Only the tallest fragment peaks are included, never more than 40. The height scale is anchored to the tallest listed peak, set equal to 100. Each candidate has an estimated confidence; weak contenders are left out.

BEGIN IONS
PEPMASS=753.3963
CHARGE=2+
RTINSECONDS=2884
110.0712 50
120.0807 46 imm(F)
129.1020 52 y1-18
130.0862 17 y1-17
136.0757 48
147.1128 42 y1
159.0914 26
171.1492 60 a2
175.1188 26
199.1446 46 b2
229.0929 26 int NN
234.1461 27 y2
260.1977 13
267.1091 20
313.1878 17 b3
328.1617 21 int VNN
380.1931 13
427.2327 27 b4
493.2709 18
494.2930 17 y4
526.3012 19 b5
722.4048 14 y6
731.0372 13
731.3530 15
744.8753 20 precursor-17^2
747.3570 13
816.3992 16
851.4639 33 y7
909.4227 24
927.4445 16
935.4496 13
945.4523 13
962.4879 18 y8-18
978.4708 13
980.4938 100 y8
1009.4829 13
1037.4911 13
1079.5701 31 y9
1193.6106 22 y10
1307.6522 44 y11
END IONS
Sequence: VVNNVEELDFISK 0.99
Theoretical neutral mass: 1504.7773 Da
Bonds covered: 9 of 12
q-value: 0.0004
Observed mass: 1504.778 Da
Peptide ends: one end was not made by the enzyme

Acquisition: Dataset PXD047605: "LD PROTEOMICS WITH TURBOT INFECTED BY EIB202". Sample source (organism): Scophthalmus maximus. Protein digestion was performed with trypsin. Instrument: Q Exactive HF; fragmentation: HCD.